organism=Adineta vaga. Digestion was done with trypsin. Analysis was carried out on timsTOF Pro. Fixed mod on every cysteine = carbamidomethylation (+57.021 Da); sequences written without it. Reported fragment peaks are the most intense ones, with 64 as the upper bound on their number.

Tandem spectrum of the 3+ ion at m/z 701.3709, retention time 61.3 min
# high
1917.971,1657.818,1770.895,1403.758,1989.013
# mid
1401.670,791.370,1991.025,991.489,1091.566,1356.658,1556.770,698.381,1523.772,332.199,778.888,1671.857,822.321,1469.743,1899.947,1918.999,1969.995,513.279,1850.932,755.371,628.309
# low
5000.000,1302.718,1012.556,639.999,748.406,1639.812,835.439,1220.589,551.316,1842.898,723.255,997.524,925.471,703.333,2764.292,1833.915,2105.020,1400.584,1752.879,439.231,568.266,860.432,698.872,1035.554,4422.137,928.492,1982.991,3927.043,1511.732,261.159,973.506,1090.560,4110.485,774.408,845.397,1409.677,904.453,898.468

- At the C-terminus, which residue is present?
  That is lysine (K).

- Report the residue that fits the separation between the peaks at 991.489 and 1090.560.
  The observed gap, 99.071, agrees with the residue mass of valine (V), 99.068.

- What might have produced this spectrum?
  IAFLTSLHEVSIYDHQTK 99%

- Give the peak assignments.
  513.279 (y4+) | 628.309 (y5+) | 791.370 (y6+) | 904.453 (y7+) | 991.489 (y8+) | 1090.560 (y9+) | 1356.658 (y11+) | 1469.743 (y12+) | 1556.770 (y13+) | 778.888 (y13++) | 1657.818 (y14+) | 1770.895 (y15+) | 1917.971 (y16+) | 639.999 (y16+++) | 1989.013 (y17+) | 332.199 (b3+) | 1012.556 (b9+) | 1639.812 (y14-H2O+) | 1752.879 (y15-H2O+) | 1899.947 (y16-H2O+) | 261.159 (FL internal) | 439.231 (TSLH internal)